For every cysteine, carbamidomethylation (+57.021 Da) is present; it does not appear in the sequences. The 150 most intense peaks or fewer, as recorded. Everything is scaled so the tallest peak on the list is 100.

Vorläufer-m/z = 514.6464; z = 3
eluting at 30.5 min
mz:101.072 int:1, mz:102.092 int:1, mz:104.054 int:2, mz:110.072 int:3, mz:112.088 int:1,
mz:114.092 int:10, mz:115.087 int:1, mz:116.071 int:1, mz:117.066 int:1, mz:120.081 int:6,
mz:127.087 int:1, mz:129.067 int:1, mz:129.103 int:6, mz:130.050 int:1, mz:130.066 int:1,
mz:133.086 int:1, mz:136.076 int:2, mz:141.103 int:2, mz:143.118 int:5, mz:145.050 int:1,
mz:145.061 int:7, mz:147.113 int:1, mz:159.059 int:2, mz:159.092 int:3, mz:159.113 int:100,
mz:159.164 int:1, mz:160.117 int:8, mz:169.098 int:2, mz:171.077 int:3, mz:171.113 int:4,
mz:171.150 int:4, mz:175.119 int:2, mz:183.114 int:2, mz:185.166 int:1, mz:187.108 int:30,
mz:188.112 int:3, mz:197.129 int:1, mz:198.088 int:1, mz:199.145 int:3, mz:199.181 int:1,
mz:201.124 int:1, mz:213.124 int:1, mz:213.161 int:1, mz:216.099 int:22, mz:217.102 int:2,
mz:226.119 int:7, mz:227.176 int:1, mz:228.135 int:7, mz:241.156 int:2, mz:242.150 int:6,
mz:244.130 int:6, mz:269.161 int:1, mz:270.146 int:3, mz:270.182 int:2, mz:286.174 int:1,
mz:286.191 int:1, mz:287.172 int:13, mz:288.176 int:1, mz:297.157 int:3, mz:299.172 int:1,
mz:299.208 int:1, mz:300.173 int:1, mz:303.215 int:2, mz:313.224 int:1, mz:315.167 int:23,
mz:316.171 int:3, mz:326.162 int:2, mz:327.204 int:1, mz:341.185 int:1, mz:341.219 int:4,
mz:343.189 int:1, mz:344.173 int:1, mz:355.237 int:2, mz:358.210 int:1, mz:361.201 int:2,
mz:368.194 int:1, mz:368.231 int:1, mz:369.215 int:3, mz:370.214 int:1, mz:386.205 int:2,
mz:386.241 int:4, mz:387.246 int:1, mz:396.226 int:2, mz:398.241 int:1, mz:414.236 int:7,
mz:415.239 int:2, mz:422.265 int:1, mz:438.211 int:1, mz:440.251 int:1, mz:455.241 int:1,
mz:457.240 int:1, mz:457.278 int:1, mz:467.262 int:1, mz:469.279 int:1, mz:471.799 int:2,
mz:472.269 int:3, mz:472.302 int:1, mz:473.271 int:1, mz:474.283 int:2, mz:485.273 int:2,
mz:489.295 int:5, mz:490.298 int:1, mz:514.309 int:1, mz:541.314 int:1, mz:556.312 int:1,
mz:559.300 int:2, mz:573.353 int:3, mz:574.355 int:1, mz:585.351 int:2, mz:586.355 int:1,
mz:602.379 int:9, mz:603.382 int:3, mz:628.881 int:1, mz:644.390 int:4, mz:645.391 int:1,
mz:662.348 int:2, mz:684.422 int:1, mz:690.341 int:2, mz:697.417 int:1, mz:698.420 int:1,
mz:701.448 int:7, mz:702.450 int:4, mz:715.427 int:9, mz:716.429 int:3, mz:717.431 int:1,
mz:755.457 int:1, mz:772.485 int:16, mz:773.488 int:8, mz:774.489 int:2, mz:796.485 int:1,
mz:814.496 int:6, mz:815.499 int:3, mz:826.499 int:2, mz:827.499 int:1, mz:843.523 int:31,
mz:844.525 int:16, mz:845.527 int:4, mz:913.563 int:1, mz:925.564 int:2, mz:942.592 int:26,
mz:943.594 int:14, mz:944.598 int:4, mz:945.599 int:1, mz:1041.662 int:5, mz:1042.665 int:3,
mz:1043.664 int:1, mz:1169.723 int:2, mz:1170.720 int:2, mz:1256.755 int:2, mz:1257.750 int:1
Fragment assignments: int GA-CO = 101.072, Imm-R-NH3 = 112.088, int SG-CO = 117.066, int GA = 129.067, y1-H2O = 129.103, int AV-CO = 143.118, int SG = 145.061, y1 = 147.113, Imm-W = 159.092, a2 = 159.113, a2 iso1 = 160.117, b2-H2O = 169.098, int AV = 171.113, int VV-CO = 171.150, int VI-CO = 185.166, b2 = 187.108, b2 iso1 = 188.112, int SGA-H2O = 198.088, int VV = 199.145, int VI = 213.161, int SGA = 216.099, int SGA iso1 = 217.102, int VSG-H2O = 226.119, int GAV = 228.135, int VAA = 242.150, int VSG = 244.130, int AVV = 270.182, b3 = 286.174, y2-NH3 = 286.191, int IW = 300.173, y2 = 303.215, int VSGA = 315.167, int VSGA iso1 = 316.171, int GAVV = 327.204, int AVVA = 341.219, int WR = 343.189, int AAVI = 355.237, y7^2 = 422.265, y8^2 = 471.799, y3-NH3 = 472.269, y8^2 iso1 = 472.302, y3-NH3 iso1 = 473.271, y3 = 489.295, y3 iso1 = 490.298, y4-NH3 = 585.351, y4-NH3 iso1 = 586.355, y4 = 602.379, y4 iso1 = 603.382, y12^2 = 628.881, y5-NH3 = 684.422, y5 = 701.448, y5 iso1 = 702.450, y6-NH3 = 755.457, y6 = 772.485, y6 iso1 = 773.488, y6 iso2 = 774.489, y7-NH3 = 826.499, y7-NH3 iso1 = 827.499, y7 = 843.523, y7 iso1 = 844.525, y7 iso2 = 845.527, y8-NH3 = 925.564, y8 = 942.592, y8 iso1 = 943.594, y8 iso2 = 944.598, y8 iso3 = 945.599, y9 = 1041.662, y9 iso1 = 1042.665, y9 iso2 = 1043.664, y11 = 1169.723, y11 iso1 = 1170.720, y12 = 1256.755, y12 iso1 = 1257.750
Candidate sequences:
1. SVVSGAVVAAVIWRK (0.99)
Modifications: none | Molecular formula: C71H120N20O18 | Error: +5.5 ppm | Intensity explained: 74% | Bonds covered: 12 of 14 | Source protein: HLA class I histocompatibility antigen, alpha chain E (HLA-E, P13747) | Taxon: Homo sapiens

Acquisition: Species: Homo sapiens. Experimental condition: strain: EBV-transformed B-lymphoblastoid cell line; material: cells; medium: RPMI with 10% fetal calf serum; extract: HLA-DQ bound peptides, anti-DQ affinity purification and acid elution; method: nano-LC C18, Q Exactive data-dependent acquisition, positive mode. The fragmentation method was HCD.